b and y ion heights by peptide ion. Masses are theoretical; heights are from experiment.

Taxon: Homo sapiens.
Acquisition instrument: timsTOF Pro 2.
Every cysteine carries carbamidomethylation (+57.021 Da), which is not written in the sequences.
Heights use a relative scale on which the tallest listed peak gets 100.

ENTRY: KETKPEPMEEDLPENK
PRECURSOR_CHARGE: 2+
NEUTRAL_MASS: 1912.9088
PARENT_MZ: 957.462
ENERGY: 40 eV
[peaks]
487.251, int 44.3 [y4]
487.287, int 26.0 [b4]
600.335, int 100.0 [y5]
713.383, int 35.7 [b6]
941.476, int 43.8 [b8]
1201.541, int 64.8 [y10]
1314.588, int 43.2 [b11]
1427.636, int 42.7 [y12]
1427.672, int 20.0 [b12]
END

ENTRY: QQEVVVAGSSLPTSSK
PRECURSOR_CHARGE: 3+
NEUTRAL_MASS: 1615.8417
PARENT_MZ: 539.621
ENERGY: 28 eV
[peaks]
519.277, int 38.0 [y5]
584.304, int 29.1 [b5]
632.361, int 100.0 [y6]
683.372, int 32.6 [b6]
719.393, int 29.3 [y7]
744.899, int 22.6 [y15(2+)]
754.409, int 23.1 [b7]
985.495, int 10.6 [b10]
1098.579, int 33.2 [b11]
END

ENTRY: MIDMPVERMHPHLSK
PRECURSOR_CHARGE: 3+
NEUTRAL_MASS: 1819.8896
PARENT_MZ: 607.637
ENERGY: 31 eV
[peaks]
234.145, int 15.1 [y2]
245.132, int 10.2 [b2]
347.229, int 8.5 [y3]
360.159, int 36.3 [b3]
486.736, int 11.8 [b8(2+)]
567.795, int 15.7 [y9(2+)]
581.341, int 34.0 [y5]
617.330, int 13.8 [y10(2+)]
665.856, int 23.6 [y11(2+)]
687.320, int 1.7 [b6]
718.399, int 13.8 [y6]
731.376, int 33.4 [y12(2+)]
737.841, int 9.7 [b12(2+)]
788.890, int 100.0 [y13(2+)]
794.383, int 14.3 [b13(2+)]
845.432, int 18.0 [y14(2+)]
849.440, int 7.2 [y7]
972.464, int 21.3 [b8]
1005.541, int 17.7 [y8]
1103.505, int 8.1 [b9]
1330.705, int 8.1 [y11]
END

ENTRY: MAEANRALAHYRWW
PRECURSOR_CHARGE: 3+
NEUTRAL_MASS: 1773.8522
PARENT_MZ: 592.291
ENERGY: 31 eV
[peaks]
332.127, int 42.5 [b3]
372.677, int 39.6 [b7(2+)]
424.204, int 46.1 [y5(2+)]
547.278, int 18.0 [y3]
686.855, int 71.2 [y10(2+)]
692.849, int 41.5 [b12(2+)]
710.341, int 38.9 [y4]
722.373, int 27.4 [y11(2+)]
744.346, int 19.9 [b7]
785.888, int 22.5 [b13(2+)]
786.895, int 59.8 [y12(2+)]
822.413, int 100.0 [y13(2+)]
847.400, int 16.7 [y5]
857.430, int 19.9 [b8]
918.437, int 28.8 [y6]
928.467, int 46.7 [b9]
1031.521, int 14.4 [y7]
END

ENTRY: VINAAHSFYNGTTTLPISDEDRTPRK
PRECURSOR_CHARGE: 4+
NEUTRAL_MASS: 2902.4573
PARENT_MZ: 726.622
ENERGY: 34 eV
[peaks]
386.725, int 11.9 [y6(2+)]
451.246, int 3.8 [y7(2+)]
502.253, int 4.8 [b9(2+)]
508.760, int 8.8 [y8(2+)]
552.276, int 8.4 [y9(2+)]
559.275, int 12.8 [b10(2+)]
587.786, int 17.9 [b11(2+)]
606.336, int 8.3 [b6]
608.818, int 7.5 [y10(2+)]
638.309, int 5.9 [b12(2+)]
657.344, int 100.0 [y11(2+)]
657.415, int 2.2 [y5]
693.368, int 10.1 [b7]
713.886, int 18.6 [y12(2+)]
764.410, int 40.5 [y13(2+)]
772.442, int 2.4 [y6]
814.934, int 17.2 [y14(2+)]
840.436, int 3.8 [b8]
865.458, int 11.0 [y15(2+)]
893.968, int 8.6 [y16(2+)]
901.485, int 9.8 [y7]
950.990, int 12.8 [y17(2+)]
1001.997, int 3.9 [b19(2+)]
1003.500, int 8.8 [b9]
1032.521, int 8.4 [y18(2+)]
1106.056, int 4.1 [y19(2+)]
1117.542, int 4.6 [b10]
1149.572, int 4.3 [y20(2+)]
1174.564, int 8.8 [b11]
1253.620, int 4.2 [y22(2+)]
1275.612, int 2.7 [b12]
1313.681, int 4.7 [y11]
END

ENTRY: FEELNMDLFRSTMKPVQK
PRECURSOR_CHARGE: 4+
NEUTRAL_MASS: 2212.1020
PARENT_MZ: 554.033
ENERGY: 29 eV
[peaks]
275.171, int 26.8 [y2]
277.118, int 48.7 [b2]
374.240, int 24.3 [y3]
406.161, int 16.6 [b3]
471.293, int 38.8 [y4]
519.245, int 2.1 [b4]
537.808, int 22.2 [y9(2+)]
599.388, int 18.2 [y5]
611.342, int 70.5 [y10(2+)]
633.288, int 21.0 [b5]
667.884, int 58.4 [y11(2+)]
691.824, int 24.9 [b11(2+)]
725.398, int 100.0 [y12(2+)]
730.428, int 6.2 [y6]
790.918, int 27.2 [y13(2+)]
847.939, int 29.6 [y14(2+)]
879.355, int 8.1 [b7]
904.482, int 24.0 [y15(2+)]
1221.677, int 15.0 [y10]
1483.689, int 9.7 [b12]
END

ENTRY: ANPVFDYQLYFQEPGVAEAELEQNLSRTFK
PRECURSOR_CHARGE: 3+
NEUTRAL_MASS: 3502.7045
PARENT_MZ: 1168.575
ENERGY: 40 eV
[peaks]
382.208, int 90.5 [b4]
529.277, int 62.7 [b5]
644.304, int 34.9 [b6]
782.902, int 77.0 [y13(2+)]
807.367, int 58.7 [b7]
935.426, int 33.3 [b8]
944.992, int 89.7 [y17(2+)]
1048.510, int 68.3 [b9]
1073.542, int 51.6 [y19(2+)]
1147.077, int 100.0 [y20(2+)]
1211.573, int 91.3 [b10]
1228.608, int 61.9 [y21(2+)]
1358.642, int 55.6 [b11]
1488.225, int 7.9 [y25(2+)]
END

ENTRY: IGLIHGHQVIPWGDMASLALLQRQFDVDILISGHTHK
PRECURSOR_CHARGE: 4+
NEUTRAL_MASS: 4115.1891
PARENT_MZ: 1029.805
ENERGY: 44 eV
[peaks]
385.219, int 51.9 [y3]
390.212, int 46.2 [y7(2+)]
428.743, int 69.0 [b8(2+)]
478.277, int 70.3 [b9(2+)]
534.340, int 40.5 [b5]
534.819, int 25.3 [b10(2+)]
583.346, int 49.4 [b11(2+)]
591.361, int 84.2 [b6]
666.332, int 41.8 [y6]
728.420, int 47.5 [b7]
762.410, int 54.4 [b14(2+)]
779.416, int 67.7 [y7]
827.930, int 91.2 [b15(2+)]
856.479, int 31.6 [b8]
883.471, int 38.6 [y15(2+)]
892.500, int 32.9 [y8]
955.547, int 58.3 [b9]
1004.042, int 63.9 [y17(2+)]
1005.584, int 23.4 [y9]
1055.567, int 68.4 [b20(2+)]
1060.584, int 65.2 [y18(2+)]
1068.631, int 15.8 [b10]
1096.103, int 77.2 [y19(2+)]
1196.161, int 100.0 [y21(2+)]
1219.679, int 37.4 [y11]
1231.679, int 39.9 [y22(2+)]
1449.266, int 53.2 [b26(2+)]
1498.800, int 13.9 [b27(2+)]
END